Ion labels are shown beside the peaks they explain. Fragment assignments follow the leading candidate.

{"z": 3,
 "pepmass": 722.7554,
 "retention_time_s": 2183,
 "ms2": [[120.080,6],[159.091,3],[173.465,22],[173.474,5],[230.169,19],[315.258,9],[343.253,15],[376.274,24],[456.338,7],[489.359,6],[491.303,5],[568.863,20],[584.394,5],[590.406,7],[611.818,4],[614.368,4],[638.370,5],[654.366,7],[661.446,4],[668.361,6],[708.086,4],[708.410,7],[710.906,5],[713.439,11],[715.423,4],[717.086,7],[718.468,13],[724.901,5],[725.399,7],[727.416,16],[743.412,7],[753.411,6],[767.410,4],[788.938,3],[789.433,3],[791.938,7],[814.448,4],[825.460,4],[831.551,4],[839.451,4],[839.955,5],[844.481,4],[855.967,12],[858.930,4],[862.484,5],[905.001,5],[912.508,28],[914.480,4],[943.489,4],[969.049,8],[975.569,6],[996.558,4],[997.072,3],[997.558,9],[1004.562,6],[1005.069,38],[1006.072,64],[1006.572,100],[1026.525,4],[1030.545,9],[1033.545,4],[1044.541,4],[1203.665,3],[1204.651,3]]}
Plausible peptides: no peptide assigned

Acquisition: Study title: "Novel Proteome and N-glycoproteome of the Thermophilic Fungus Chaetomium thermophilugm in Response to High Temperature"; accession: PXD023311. Derived from Thermochaetoides thermophila. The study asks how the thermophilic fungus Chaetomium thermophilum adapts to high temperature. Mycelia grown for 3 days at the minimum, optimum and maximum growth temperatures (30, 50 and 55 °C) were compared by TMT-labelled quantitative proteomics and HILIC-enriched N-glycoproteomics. Peptides were generated by digestion with trypsin. MS instrument: Q Exactive Plus | fragmentation: HCD.